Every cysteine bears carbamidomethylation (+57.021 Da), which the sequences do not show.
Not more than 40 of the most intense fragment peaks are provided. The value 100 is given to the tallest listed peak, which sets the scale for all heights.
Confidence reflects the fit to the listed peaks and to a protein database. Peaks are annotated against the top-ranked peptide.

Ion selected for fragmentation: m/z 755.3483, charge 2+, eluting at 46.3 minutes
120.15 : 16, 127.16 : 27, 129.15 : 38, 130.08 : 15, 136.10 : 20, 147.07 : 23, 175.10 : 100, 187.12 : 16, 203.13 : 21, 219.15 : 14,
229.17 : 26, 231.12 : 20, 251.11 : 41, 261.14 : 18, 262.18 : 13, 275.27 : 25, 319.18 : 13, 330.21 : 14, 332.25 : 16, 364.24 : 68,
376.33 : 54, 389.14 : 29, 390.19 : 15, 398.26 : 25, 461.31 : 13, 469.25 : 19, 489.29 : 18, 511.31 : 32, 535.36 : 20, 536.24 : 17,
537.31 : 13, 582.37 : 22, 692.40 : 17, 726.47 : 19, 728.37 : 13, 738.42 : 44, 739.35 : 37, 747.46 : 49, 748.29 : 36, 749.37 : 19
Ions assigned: Imm-F 120.15, y1-H2O 129.15, y1 147.07, a2 175.10, b2 203.13, y2 261.14, b3 332.25, b4 389.14, y3 398.26, y4 535.36, b5 536.24, y6 747.46
Peptide call: AMEGFNLPDHHNK - 99%
PTMs: none
Calculated mass: 1508.6830 Da
Intensity explained: 35%
Protein match: Putative virion structural protein 21 (SPN3US_0203, G5DEU6)
Organism: Salmonella phage
Observed mass: 1508.682 Da
Order taken from the database: A1-M2, N6-L7, P8-D9

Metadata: Species of origin: Salmonella phage SPN3US. Conditions of this sample: material: cells; medium: M9CA medium with glucose. The proteins had been digested by trypsin. The mass spectrometer used for acquisition was Orbitrap Fusion Lumos. Expect fragment mass errors of up to 0.5 m/z.